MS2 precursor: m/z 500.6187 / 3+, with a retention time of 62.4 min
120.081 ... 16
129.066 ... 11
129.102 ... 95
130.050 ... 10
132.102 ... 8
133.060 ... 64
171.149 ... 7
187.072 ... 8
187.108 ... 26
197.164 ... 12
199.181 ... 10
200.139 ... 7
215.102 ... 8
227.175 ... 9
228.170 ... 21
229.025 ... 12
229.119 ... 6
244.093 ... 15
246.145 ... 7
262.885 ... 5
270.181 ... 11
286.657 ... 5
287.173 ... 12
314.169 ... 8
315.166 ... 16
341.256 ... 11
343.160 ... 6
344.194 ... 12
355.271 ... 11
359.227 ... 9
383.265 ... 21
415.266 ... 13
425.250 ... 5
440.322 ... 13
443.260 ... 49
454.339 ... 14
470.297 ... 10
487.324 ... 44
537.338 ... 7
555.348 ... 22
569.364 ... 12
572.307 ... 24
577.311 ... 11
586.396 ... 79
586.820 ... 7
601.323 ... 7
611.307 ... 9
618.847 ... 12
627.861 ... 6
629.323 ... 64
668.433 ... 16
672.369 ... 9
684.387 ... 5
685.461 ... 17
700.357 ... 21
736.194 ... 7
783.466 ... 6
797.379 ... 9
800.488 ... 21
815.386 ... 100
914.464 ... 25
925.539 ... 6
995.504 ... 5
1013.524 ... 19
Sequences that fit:
  KASGVEGADVVKLLN - high
Modified residues: none
Chemical formula: C65H114N18O22
Calculated mass: 1498.8355 Da
Explained intensity: 77%
Cleavages seen: 13 of 14
Protein: Hexokinase-1 (HK1, P19367)
Position in protein: 176-190
Taxon: Homo sapiens
Measured neutral mass: 1498.834 Da
Order not shown by the fragments: K1-A2
Marked peaks: 129.066 = internal GA | 133.060 = y1 | 187.072 = internal EG | 187.108 = internal DV-CO | 199.181 = internal LL-CO | 200.139 = b2 | 215.102 = internal DV | 227.175 = internal LL | 228.170 = internal VK | 229.119 = y2-NH3 | 244.093 = internal GAD | 246.145 = y2 | 286.657 = b6 2+ | 287.173 = b3 | 314.169 = internal DVV | 315.166 = b7 2+ | 341.256 = internal VKL | 343.160 = internal GVEG | 344.194 = b4 | 355.271 = internal KLL | 359.227 = y3 | 415.266 = a5 | 425.250 = b5-H2O | 440.322 = internal VVKL | 443.260 = b5 | 454.339 = internal VKLL | 470.297 = y4-NH3 | 487.324 = y4 | 569.364 = y5-NH3 | 572.307 = b6 | 586.396 = y5 | 611.307 = b7-H2O | 618.847 = b13-H2O 2+ | 627.861 = b13 2+ | 629.323 = b7 | 668.433 = y6-NH3 | 672.369 = a8 | 684.387 = b14 2+ | 685.461 = y6 | 700.357 = b8 | 783.466 = y7-NH3 | 797.379 = b9-H2O | 800.488 = y7 | 815.386 = b9 | 914.464 = b10 | 995.504 = b11-H2O | 1013.524 = b11

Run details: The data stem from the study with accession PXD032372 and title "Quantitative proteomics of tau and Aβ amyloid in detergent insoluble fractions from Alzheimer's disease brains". Sample from Homo sapiens. Recorded for this sample: material: frontal cortex; clinical group: Alzheimer's disease. Cleaved with Lys-N. Measured on Orbitrap Eclipse (HCD).